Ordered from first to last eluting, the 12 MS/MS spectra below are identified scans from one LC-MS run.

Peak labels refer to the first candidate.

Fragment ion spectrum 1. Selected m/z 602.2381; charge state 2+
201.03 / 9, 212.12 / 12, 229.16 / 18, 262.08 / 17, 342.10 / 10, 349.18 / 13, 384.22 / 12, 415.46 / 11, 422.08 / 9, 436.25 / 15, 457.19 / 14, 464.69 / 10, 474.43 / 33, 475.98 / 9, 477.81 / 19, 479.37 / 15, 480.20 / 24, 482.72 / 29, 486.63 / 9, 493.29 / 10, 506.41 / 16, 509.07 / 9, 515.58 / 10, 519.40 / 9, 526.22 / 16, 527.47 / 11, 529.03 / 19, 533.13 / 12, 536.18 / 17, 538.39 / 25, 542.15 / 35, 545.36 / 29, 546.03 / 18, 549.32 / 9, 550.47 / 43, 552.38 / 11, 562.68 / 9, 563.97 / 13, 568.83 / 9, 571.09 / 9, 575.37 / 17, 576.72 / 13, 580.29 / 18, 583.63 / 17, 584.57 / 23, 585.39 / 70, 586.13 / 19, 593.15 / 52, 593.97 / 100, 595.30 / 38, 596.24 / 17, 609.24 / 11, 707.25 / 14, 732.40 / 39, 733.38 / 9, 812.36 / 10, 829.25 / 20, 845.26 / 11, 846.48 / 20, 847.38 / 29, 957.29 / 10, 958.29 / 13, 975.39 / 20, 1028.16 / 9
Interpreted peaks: 212.12: b2-NH3, 229.16: b2, 262.08: y2, 349.18: y3, 480.20: y4, 545.36: y9++, 593.15: parent-H2O++, 595.30: y5, 596.24: y5 isotope, 609.24: b5, 707.25: b6-NH3, 732.40: y6, 733.38: y6 isotope, 846.48: y7, 975.39: y8
Best candidate: NNENHDMSDK
ID confidence: 99%
Lower-ranked matches: none close
Error: -0.5 ppm; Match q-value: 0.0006; Residues whose order the peaks leave open: D9-K10

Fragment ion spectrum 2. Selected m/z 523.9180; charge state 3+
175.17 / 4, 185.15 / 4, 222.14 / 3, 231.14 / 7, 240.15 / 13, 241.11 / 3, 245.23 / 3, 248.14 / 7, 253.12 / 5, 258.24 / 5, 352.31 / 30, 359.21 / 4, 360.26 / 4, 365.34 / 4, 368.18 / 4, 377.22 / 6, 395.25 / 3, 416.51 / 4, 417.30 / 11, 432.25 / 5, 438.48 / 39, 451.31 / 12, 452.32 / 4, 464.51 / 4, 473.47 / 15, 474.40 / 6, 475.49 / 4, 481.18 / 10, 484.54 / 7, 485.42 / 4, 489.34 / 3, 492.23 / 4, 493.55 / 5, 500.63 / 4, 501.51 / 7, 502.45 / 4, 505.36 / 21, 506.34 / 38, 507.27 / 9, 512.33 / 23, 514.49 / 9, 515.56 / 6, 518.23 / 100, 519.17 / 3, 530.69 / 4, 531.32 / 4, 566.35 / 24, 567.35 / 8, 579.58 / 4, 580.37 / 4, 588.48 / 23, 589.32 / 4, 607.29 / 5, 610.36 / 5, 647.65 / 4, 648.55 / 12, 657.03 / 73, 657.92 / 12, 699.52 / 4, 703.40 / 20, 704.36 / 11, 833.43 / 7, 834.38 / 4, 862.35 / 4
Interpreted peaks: 175.17: y1, 240.15: b2-H2O, 258.24: b2, 352.31: y5++, 377.22: b3-H2O, 395.25: b3, 438.48: y10+++, 451.31: y3, 452.32: y3 isotope, 473.47: y7++, 481.18: y11+++, 492.23: b4-H2O, 518.23: parent-H2O+++, 566.35: y4, 567.35: y4 isotope, 588.48: y9++, 607.29: b5-H2O, 657.03: y10++, 703.40: y5, 704.36: y5 isotope
Best candidate: EKHDDNKHDLYR
ID confidence: 99%
Lower-ranked matches: none close
Error: -0.6 ppm; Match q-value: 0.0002; Residues whose order the peaks leave open: N6-K7, L10-Y11

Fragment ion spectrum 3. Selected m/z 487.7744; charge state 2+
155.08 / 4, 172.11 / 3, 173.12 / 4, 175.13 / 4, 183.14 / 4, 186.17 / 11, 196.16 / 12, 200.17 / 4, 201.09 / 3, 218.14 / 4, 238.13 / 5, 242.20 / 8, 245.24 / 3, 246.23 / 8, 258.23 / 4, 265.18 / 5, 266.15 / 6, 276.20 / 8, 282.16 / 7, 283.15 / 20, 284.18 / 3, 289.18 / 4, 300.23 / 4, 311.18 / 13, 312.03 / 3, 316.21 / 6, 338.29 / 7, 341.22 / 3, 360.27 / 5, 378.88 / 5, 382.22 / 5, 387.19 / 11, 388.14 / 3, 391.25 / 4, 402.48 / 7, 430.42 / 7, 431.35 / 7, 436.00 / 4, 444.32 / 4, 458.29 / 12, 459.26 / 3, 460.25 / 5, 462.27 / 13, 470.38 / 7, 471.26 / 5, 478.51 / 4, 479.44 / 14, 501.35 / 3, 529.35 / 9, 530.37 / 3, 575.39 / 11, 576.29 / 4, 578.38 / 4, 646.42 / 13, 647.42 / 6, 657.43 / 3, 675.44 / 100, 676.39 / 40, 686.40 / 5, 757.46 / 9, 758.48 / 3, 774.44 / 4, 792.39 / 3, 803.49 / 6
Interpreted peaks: 155.08: b2-NH3, 172.11: b2, 200.17: y2-H2O, 218.14: y2, 282.16: b3-H2O, 283.15: b3-NH3, 289.18: y3, 300.23: b3, 360.27: y4, 431.35: y5, 578.38: y6, 675.44: y7, 676.39: y7 isotope, 686.40: b7, 757.46: b8, 758.48: b8 isotope, 803.49: y8
Best candidate: NGKPFAAAAK
ID confidence: 99%
Lower-ranked matches: none close
Error: -0.3 ppm; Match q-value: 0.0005; Residues whose order the peaks leave open: N1-G2, A9-K10

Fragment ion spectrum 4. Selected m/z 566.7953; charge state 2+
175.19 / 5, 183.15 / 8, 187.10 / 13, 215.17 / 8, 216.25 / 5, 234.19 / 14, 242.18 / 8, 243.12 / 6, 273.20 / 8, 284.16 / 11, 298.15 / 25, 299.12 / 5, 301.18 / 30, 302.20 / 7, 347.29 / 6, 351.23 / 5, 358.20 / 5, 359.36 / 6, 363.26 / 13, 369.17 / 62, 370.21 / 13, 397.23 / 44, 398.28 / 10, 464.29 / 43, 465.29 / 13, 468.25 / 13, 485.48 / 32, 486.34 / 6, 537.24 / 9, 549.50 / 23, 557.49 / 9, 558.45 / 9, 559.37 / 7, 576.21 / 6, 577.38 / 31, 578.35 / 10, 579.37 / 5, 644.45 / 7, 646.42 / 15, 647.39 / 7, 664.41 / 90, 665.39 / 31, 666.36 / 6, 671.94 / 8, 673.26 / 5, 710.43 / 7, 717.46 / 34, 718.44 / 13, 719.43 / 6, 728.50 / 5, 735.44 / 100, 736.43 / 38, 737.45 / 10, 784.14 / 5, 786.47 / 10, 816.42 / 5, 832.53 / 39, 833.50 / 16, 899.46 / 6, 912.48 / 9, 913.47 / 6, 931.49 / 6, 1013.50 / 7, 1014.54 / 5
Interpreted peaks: 234.19: y2, 273.20: a2, 301.18: b2, 347.29: y3, 358.20: b3, 485.48: y9++, 557.49: y5, 576.21: b5, 644.45: y6, 673.26: b6, 786.47: b7, 832.53: y8, 833.50: y8 isotope, 899.46: b8
Best candidate: YHGMSPIISK
ID confidence: 90%
Lower-ranked matches: none close
Error: +1.2 ppm; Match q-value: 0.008; Residues whose order the peaks leave open: S9-K10

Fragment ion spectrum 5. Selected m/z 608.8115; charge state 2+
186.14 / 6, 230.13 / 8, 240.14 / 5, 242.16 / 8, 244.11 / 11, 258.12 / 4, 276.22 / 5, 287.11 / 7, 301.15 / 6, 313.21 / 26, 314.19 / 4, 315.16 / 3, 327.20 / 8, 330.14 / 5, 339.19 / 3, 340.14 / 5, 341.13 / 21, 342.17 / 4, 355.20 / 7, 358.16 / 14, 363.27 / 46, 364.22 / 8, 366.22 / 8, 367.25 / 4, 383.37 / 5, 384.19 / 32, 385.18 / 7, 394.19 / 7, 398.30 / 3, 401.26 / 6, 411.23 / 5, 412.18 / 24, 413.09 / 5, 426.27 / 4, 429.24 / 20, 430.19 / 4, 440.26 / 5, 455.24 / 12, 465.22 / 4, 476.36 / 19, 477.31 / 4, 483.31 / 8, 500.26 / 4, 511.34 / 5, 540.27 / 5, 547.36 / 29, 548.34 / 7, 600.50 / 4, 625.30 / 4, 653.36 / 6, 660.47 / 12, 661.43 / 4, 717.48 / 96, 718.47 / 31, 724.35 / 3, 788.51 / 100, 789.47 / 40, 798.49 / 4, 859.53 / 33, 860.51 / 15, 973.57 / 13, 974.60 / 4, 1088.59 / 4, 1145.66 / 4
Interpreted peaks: 244.11: b3, 258.12: y2-H2O, 276.22: y2, 330.14: a4, 340.14: b4-H2O, 341.13: b4-NH3, 358.16: b4, 363.27: y3, 364.22: y3 isotope, 401.26: a5, 411.23: b5-H2O, 412.18: b5-NH3, 413.09: b5-NH3 isotope, 429.24: b5, 430.19: b5 isotope, 476.36: y4, 477.31: y4 isotope, 483.31: b6-NH3, 500.26: b6, 540.27: b7-NH3, 547.36: y5, 548.34: y5 isotope, 653.36: b8-NH3, 660.47: y6, 661.43: y6 isotope, 717.48: y7, 718.47: y7 isotope, 724.35: b9-NH3, 788.51: y8, 789.47: y8 isotope, 859.53: y9, 860.51: y9 isotope, 973.57: y10, 974.60: y10 isotope, 1088.59: y11, 1145.66: y12
Best candidate: AGDNAAGLAISEK
ID confidence: 99%
Lower-ranked matches: none close
Error: -0.9 ppm; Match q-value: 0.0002; Residues whose order the peaks leave open: E12-K13

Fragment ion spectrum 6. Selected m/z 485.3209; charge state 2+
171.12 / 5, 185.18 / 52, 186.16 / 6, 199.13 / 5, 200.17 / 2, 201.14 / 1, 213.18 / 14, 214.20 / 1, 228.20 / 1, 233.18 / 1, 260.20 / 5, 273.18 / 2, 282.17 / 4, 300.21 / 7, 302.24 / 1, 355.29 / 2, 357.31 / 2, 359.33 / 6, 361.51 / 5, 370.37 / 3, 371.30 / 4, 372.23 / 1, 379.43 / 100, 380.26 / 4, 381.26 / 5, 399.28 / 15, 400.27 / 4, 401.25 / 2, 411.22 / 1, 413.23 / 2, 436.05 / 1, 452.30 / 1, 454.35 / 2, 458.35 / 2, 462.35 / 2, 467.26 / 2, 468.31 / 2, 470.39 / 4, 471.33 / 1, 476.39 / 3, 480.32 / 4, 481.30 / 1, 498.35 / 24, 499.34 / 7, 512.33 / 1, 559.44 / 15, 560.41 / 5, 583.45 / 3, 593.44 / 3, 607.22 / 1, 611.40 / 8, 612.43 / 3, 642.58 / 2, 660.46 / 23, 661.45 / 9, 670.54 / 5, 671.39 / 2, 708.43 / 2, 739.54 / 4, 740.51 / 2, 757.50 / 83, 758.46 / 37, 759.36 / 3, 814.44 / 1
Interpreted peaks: 185.18: a2, 213.18: b2, 260.20: y2, 282.17: a3, 359.33: y3, 379.43: y7++, 458.35: y4, 476.39: parent-H2O++, 559.44: y5, 560.41: y5 isotope, 583.45: a6, 593.44: b6-H2O, 611.40: b6, 612.43: b6 isotope, 660.46: y6, 661.45: y6 isotope, 739.54: y7-H2O, 757.50: y7, 758.46: y7 isotope
Best candidate: VIPTTVVIK
ID confidence: 99%
Lower-ranked matches: none close
Error: +0.2 ppm; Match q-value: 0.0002; Residues whose order the peaks leave open: V1-I2, I8-K9

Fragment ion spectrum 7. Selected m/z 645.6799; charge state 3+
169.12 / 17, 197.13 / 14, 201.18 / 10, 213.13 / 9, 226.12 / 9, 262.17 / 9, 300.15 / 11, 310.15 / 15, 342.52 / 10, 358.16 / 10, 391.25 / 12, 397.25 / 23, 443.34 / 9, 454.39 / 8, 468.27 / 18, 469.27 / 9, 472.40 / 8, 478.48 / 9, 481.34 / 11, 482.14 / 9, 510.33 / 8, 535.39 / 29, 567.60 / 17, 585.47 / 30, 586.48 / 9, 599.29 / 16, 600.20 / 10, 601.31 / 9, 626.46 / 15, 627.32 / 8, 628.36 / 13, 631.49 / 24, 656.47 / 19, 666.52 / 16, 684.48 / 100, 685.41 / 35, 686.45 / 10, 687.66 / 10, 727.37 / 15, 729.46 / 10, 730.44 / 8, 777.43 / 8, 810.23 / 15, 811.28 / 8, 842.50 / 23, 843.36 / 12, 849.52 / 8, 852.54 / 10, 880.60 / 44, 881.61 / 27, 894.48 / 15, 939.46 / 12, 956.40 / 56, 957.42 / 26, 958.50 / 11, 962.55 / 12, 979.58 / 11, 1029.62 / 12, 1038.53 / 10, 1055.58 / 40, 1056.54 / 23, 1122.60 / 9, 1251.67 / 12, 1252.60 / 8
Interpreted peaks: 300.15: y5++, 310.15: y2, 391.25: b7++, 397.25: y3, 468.27: y4, 472.40: b4, 481.34: b9-H2O++, 585.47: b5, 586.48: b5 isotope, 599.29: y5, 626.46: y11++, 656.47: a6, 684.48: b6, 685.41: b6 isotope, 727.37: y6, 842.50: y7, 843.36: y7 isotope, 880.60: b8, 881.61: b8 isotope, 939.46: y8-NH3, 956.40: y8, 957.42: y8 isotope, 979.58: b9, 1038.53: y9-NH3, 1055.58: y9, 1056.54: y9 isotope, 1251.67: y11, 1252.60: y11 isotope
Best candidate: KLETIVPVVNDQMASYK
ID confidence: 99%
Lower-ranked matches: none close
Error: -0.2 ppm; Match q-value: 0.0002; Residues whose order the peaks leave open: K1-T4, Y16-K17

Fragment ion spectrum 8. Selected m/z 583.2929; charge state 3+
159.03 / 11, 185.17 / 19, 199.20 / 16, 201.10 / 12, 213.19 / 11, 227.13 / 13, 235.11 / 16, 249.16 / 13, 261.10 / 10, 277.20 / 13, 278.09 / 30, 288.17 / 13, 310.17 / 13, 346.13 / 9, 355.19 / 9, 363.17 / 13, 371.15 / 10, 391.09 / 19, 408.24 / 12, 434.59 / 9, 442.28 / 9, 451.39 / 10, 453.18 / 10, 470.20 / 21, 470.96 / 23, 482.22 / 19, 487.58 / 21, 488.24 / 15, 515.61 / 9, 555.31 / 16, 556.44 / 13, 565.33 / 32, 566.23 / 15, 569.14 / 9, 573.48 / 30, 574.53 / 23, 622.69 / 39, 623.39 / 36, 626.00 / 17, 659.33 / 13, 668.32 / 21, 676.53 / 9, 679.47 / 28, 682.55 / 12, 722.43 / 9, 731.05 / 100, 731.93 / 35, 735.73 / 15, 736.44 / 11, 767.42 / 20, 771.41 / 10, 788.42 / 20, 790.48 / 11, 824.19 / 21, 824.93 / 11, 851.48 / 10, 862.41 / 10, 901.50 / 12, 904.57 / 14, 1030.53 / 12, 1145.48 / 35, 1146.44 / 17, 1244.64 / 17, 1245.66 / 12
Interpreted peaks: 261.10: y2, 278.09: b3, 391.09: b4, 408.24: y3, 451.39: y7++, 515.61: y8++, 573.48: y9++, 622.69: y10++, 659.33: y5, 679.47: y11++, 771.41: y6-NH3, 788.42: y6, 901.50: y7, 1030.53: y8, 1145.48: y9, 1146.44: y9 isotope, 1244.64: y10, 1245.66: y10 isotope
Best candidate: GGYLIVDELENHFNK
ID confidence: 99%
Lower-ranked matches: none close
Error: -0.5 ppm; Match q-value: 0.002; Residues whose order the peaks leave open: G1-Y3, N11-H12, N14-K15

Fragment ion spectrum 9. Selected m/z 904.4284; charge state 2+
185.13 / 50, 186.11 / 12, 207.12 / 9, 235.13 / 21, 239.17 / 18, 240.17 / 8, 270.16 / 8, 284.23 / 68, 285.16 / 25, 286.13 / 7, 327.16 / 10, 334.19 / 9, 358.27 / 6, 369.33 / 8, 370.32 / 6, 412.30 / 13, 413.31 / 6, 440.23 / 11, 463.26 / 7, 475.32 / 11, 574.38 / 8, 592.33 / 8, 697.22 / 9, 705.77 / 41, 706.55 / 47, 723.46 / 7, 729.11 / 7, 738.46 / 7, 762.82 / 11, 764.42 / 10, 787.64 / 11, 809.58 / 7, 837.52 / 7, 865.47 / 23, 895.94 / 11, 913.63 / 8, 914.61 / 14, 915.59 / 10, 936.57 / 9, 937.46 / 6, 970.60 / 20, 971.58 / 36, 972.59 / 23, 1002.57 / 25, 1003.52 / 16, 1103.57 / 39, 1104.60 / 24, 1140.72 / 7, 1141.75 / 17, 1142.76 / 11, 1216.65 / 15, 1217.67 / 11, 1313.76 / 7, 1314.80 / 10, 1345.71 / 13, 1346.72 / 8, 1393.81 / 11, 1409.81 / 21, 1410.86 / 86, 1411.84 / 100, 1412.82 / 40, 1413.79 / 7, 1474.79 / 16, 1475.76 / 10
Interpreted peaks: 207.12: a2, 235.13: b2, 334.19: b3, 463.26: b4, 574.38: b5-H2O, 592.33: b5, 729.11: y12-H2O++, 764.42: y6, 787.64: y13++, 865.47: y7, 1002.57: y8, 1003.52: y8 isotope, 1103.57: y9, 1104.60: y9 isotope, 1216.65: y10, 1217.67: y10 isotope, 1345.71: y11, 1346.72: y11 isotope, 1474.79: y12, 1475.76: y12 isotope
Best candidate: AYVEEITHTLEEMSR
ID confidence: 99%
Lower-ranked matches: none close
Error: -2.0 ppm; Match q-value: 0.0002; Residues whose order the peaks leave open: A1-Y2, L10-R15

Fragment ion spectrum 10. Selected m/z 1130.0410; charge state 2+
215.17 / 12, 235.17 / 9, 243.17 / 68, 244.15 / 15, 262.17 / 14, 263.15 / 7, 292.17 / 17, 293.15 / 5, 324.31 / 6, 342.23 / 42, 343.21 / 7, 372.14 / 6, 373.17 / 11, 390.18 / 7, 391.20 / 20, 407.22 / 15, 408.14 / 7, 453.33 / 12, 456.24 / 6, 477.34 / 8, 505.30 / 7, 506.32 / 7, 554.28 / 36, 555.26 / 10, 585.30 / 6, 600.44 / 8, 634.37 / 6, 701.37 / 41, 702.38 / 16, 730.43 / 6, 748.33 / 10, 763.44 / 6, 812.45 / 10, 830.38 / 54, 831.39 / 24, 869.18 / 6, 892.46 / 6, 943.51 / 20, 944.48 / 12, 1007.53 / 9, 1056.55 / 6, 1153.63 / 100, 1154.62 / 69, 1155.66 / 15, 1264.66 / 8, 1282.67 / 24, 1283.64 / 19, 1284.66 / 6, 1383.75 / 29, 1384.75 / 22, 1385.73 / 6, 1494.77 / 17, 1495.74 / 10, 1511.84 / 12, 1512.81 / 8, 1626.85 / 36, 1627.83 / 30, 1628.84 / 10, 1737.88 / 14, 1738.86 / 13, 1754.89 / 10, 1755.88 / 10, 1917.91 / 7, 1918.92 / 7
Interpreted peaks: 215.17: a2, 243.17: b2, 262.17: y2, 324.31: b3-H2O, 342.23: b3, 373.17: y3-H2O, 391.20: y3, 477.34: a4, 505.30: b4, 554.28: y4, 555.26: y4 isotope, 701.37: y5, 702.38: y5 isotope, 730.43: b6-H2O, 748.33: b6, 812.45: y6-H2O, 830.38: y6, 831.39: y6 isotope, 869.18: y14-H2O++, 943.51: y7, 944.48: y7 isotope, 1056.55: y8, 1153.63: y9, 1154.62: y9 isotope, 1264.66: y10-H2O, 1282.67: y10, 1283.64: y10 isotope, 1383.75: y11, 1384.75: y11 isotope, 1494.77: y12-NH3, 1495.74: y12-NH3 isotope, 1511.84: y12, 1512.81: y12 isotope, 1626.85: y13, 1627.83: y13 isotope, 1737.88: y14-NH3, 1738.86: y14-NH3 isotope, 1754.89: y14, 1755.88: y14 isotope, 1917.91: y15, 1918.92: y15 isotope
Best candidate: IEVYQDQTEPLIEFYEDK
ID confidence: 99%
Lower-ranked matches: none close
Error: +1.9 ppm; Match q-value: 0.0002; Residues whose order the peaks leave open: I1-E2, D17-K18

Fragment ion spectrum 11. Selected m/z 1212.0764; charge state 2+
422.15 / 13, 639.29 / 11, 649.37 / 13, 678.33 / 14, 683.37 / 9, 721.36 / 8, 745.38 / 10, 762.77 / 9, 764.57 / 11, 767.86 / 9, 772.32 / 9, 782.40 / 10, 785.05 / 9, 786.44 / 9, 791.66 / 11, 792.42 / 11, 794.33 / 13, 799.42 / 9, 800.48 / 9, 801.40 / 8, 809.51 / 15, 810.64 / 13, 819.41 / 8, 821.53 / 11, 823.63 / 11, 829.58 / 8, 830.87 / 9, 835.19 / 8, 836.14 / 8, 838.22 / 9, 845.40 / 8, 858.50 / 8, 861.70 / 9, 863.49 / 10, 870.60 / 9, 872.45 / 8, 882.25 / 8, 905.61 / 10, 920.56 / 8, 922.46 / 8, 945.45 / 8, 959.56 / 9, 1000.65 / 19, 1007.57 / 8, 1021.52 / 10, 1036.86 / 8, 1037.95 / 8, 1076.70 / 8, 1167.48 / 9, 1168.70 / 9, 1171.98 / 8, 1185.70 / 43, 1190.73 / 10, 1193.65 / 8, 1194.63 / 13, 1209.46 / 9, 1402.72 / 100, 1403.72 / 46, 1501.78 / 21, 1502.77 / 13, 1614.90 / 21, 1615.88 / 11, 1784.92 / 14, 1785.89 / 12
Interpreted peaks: 422.15: b3-H2O, 639.29: b5, 649.37: y5, 678.33: b6-H2O, 792.42: b7-NH3, 809.51: b7, 845.40: y7-H2O, 863.49: y7, 905.61: b8-NH3, 922.46: b8, 945.45: y8-NH3, 1021.52: b9, 1190.73: y10, 1402.72: y12, 1403.72: y12 isotope, 1501.78: y13, 1502.77: y13 isotope, 1614.90: y14, 1615.88: y14 isotope, 1784.92: y16, 1785.89: y16 isotope
Best candidate: EYM(ox)AQGLLVPDDLVVDMVEDR
ID confidence: 90%
Lower-ranked matches: none close
Error: -0.6 ppm; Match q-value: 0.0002; Residues whose order the peaks leave open: E1-Q5, G6-L7, P10-D11, D12-V14, V15-D16, M17-R21

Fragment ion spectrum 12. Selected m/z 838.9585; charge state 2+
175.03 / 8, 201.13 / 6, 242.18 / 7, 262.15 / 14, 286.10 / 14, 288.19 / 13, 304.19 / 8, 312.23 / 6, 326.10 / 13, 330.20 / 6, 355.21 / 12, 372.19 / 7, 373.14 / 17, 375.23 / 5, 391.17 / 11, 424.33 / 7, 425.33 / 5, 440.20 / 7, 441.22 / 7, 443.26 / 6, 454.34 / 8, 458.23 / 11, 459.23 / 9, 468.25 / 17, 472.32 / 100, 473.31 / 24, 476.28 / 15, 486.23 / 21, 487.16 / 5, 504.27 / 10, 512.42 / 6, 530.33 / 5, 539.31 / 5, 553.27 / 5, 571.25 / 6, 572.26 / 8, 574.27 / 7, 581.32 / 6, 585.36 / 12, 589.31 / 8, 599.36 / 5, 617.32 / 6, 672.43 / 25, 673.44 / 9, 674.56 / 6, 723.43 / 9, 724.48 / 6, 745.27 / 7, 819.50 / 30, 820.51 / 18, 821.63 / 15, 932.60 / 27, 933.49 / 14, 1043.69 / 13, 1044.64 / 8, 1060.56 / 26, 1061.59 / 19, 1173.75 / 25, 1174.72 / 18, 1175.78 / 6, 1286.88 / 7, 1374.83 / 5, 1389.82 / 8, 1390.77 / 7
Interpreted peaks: 175.03: b2, 262.15: y2, 286.10: b3-H2O, 304.19: b3, 373.14: b4-H2O, 375.23: y3, 391.17: b4, 454.34: y4-H2O, 472.32: y4, 473.31: y4 isotope, 476.28: a5, 486.23: b5-H2O, 487.16: b5-H2O isotope, 504.27: b5, 585.36: y5, 589.31: a6, 599.36: b6-H2O, 617.32: b6, 672.43: y6, 673.44: y6 isotope, 745.27: b7, 819.50: y7, 820.51: y7 isotope, 932.60: y8, 933.49: y8 isotope, 1043.69: y9-NH3, 1044.64: y9-NH3 isotope, 1060.56: y9, 1061.59: y9 isotope, 1173.75: y10, 1174.72: y10 isotope, 1286.88: y11
Best candidate: SSESLLQLFSLPLDK
ID confidence: 99%
Lower-ranked matches: none close
Error: -0.5 ppm; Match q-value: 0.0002; Residues whose order the peaks leave open: D14-K15

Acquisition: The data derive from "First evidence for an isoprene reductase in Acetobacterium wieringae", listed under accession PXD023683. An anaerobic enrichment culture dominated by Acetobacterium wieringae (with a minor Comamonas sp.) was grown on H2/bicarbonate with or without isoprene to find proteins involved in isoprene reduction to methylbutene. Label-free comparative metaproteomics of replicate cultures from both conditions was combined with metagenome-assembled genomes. Sample details: organism: enrichment culture (Acetobacterium wieringae and Comamonas sp.); material: cells; medium: H2/bicarbonate minimal medium; treatment: isoprene; time: 10 days. Enzyme: trypsin. Mass spectrometer Orbitrap Fusion Lumos, fragmentation HCD. Fragment tolerance: 0.5 m/z.